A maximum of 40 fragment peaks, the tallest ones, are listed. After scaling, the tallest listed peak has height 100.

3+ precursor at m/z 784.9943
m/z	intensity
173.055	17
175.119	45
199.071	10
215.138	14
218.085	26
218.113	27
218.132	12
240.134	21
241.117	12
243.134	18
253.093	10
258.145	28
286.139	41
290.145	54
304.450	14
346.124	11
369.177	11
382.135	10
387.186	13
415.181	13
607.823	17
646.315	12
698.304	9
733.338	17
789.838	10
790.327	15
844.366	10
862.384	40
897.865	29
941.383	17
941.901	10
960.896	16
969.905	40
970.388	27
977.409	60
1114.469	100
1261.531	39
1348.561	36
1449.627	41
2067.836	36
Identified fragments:
175.119 y1 +R
290.145 y2 +D
646.315 y5 +LQD
733.338 y6 +S
862.384 y7 +E
977.409 y8 +D
1114.469 y9 +H
1261.531 y10 +F
1348.561 y11 +S
1449.627 y12 +T
789.838 y13++ +E
897.865 y15++ +SE
941.383 y16++ +S
969.905 y17++ +G
2067.836 y18 +E
173.055 b2 +N[Deamidated]G
286.139 b3 +L
415.181 b4 +E
844.366 y7-H2O
960.896 y17-H2O++
258.145 a3
387.186 a4
215.138 internal LE-CO
243.134 internal LE
253.093 internal HD
346.124 internal SEE
382.135 internal HDE
Proposed peptide: N[Deamidated]GLEGSSEETSFHDESLQDDR
Certainty: 0.95
Elemental formula: C94H141N27O44
Monoisotopic mass: 2351.9626 Da
Precursor error: -0.6 ppm
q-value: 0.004
Neutral mass: 2351.961 Da

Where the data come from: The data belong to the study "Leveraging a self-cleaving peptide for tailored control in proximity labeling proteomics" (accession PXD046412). The sample was prepared from Homo sapiens. Conditions of this sample: material: cells; extract: streptavidin pull-down of biotinylated proteins. Proteins were proteolysed with trypsin. The experiment used Q Exactive HF as its mass spectrometer. These are deconvoluted peaks, so an ion of higher charge, the precursor included, can appear at its 1+ m/z.